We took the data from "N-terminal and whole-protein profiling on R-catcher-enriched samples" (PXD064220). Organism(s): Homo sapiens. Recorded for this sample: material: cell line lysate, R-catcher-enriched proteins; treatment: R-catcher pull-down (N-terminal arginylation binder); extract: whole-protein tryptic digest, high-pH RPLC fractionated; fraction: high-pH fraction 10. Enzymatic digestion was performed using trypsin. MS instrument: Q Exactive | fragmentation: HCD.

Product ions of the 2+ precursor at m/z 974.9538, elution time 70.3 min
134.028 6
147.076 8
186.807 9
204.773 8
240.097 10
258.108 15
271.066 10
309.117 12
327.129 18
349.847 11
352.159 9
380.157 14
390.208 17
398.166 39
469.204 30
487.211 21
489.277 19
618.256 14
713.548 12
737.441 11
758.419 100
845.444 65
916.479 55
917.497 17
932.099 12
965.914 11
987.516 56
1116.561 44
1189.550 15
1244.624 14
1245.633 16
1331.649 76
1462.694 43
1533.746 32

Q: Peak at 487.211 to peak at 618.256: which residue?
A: The match is methionine (M): gap 131.045, residue mass 131.040.

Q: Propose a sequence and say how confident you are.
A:
  EQSAAMSQEAASPATVQSR (99%)

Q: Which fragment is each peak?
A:
ion	m/z
b2-H2O	240.097
b2	258.108
b3-H2O	327.129
y3	390.208
b4-H2O	398.166
b5-H2O	469.204
b5	487.211
y4	489.277
b6	618.256
y7	758.419
y8	845.444
y9	916.479
y10	987.516
y11	1116.561
y12	1244.624
y12 isotope	1245.633
y13	1331.649
y14	1462.694
y15	1533.746

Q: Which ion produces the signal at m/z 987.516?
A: m/z 987.516 = y10; the last 10 residues (AASPATVQSR), charge 1+.